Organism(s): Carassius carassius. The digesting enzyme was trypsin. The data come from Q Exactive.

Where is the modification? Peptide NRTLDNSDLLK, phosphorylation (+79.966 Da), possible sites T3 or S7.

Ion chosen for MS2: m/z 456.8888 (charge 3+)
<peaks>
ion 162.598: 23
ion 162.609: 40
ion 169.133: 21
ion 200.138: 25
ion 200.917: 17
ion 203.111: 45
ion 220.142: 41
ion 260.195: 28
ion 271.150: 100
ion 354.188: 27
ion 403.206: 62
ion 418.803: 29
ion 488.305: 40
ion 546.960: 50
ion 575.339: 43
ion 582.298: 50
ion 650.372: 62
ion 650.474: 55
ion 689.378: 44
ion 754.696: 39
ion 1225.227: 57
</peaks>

The assignment to T3 agrees with y5+ at 575.339 and y6+ at 689.378, while the assignment to S7 does not. T3 is the site: NRT(+79.97)LDNSDLLK.

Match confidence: 99%
Assignments: y2+ = 260.20, b2+ = 271.15, b3-H3PO4+ = 354.19, y4+ = 488.31, y5+ = 575.34, b5-H3PO4+ = 582.30, y6+ = 689.38